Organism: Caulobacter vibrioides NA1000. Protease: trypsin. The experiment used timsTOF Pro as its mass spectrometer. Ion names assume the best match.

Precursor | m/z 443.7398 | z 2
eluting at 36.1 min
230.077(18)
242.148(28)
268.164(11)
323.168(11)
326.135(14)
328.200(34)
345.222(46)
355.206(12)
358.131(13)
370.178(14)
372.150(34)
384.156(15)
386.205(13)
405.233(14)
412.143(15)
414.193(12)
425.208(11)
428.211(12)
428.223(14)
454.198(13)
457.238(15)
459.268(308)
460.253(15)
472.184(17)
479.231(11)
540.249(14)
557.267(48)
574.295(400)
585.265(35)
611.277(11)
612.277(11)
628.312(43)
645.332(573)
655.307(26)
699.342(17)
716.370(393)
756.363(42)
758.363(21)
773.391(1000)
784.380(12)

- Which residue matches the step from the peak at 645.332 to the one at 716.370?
  The observed gap, 71.038, agrees with the residue mass of alanine (A), 71.037.

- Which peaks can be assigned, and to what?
  y3 +AVR (345.222); y4 +N (459.268); y6 +GE (645.332); y6++ (323.168); y7 +A (716.370); b3 +AVA (242.148); b5 +GE (428.211); y3-NH3 (328.200); y6-NH3 (628.312); y7-NH3 (699.342); int. AGEN (372.150)

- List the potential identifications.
  AVAGENAVR [90%]

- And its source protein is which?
  Peptidase M20 (CA606_00020, A0A291IDD5), residues 323 to 331.

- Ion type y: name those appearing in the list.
  y3, y4, y6 and y7.